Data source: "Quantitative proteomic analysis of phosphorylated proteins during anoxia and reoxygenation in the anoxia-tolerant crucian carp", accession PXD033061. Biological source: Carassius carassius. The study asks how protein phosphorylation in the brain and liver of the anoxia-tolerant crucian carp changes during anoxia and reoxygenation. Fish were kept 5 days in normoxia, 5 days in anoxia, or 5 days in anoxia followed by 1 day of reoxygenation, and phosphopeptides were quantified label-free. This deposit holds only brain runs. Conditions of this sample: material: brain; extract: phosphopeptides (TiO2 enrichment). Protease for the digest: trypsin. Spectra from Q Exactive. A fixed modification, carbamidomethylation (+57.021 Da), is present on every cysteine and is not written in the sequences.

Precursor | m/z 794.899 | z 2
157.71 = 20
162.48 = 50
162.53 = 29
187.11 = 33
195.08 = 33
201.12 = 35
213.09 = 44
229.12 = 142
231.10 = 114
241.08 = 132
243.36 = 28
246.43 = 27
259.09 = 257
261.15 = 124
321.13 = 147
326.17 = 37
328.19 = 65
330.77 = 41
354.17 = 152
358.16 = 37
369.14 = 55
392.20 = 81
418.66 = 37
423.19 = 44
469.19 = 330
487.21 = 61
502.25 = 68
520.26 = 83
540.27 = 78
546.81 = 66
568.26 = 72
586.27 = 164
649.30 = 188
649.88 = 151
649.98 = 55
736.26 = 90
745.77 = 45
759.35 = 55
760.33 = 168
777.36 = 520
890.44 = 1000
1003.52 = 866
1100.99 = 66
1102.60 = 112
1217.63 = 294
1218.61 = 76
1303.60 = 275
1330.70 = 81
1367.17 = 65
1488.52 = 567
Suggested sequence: EELDVLIQEQMNK [99%]
Mods: none
Explained intensity: 71%
Neutral mass: 1587.783 Da
Order not shown by the fragments: N12-K13
Marked peaks:
* 261.15 = y2+
* 392.20 = y3+
* 520.26 = y4+
* 649.30 = y5+
* 777.36 = y6+
* 890.44 = y7+
* 1003.52 = y8+
* 1102.60 = y9+
* 1217.63 = y10+
* 1330.70 = y11+
* 259.09 = b2+
* 487.21 = b4+
* 586.27 = b5+
* 502.25 = y4-H2O+
* 759.35 = y6-H2O+
* 760.33 = y6-NH3+
* 241.08 = b2-H2O+
* 354.17 = b3-H2O+
* 469.19 = b4-H2O+
* 568.26 = b5-H2O+
* 231.10 = a2+
* 201.12 = internal-LD-CO
* 229.12 = internal-LD
* 328.19 = internal-LDV
* 358.16 = internal-ELD